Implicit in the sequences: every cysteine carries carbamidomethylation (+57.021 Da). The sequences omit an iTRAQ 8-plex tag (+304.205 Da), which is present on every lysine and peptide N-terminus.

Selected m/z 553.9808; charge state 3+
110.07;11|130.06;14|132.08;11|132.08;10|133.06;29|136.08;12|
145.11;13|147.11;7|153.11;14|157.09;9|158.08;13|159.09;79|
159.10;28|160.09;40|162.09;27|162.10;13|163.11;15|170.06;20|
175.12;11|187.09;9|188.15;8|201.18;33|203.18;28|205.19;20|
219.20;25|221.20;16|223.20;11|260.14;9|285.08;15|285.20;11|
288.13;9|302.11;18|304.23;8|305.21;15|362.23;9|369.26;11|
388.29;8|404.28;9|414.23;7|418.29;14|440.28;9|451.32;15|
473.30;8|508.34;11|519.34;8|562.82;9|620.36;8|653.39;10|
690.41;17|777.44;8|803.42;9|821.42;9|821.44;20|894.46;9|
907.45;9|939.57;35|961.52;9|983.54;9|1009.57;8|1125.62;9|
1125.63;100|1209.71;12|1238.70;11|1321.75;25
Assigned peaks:
* 451.32 = y1 +K
* 653.39 = y3 +AM
* 519.34 = b2 +IT
* 690.41 = b4 +GN
* 894.46 = b6 +M(+15.99)G
* 305.21 = whole tag
Peptide call: ITGNM(+15.99)GLAMK (0.85) / ITGNMGLAM(+15.99)K (0.05)
Localization is not certain.
PTMs: oxidation on M5; Error: -6.2 ppm; Share of listed intensity explained: 7%; Organism: Felis catus; Observed mass: 1658.921 Da

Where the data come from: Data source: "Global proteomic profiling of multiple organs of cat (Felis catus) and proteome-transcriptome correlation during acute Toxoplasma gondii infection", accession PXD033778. Taxonomy: Felis catus. Sample conditions: time: 7 days post-infection. The enzyme used for digestion was trypsin. Acquisition was done on TripleTOF 5600.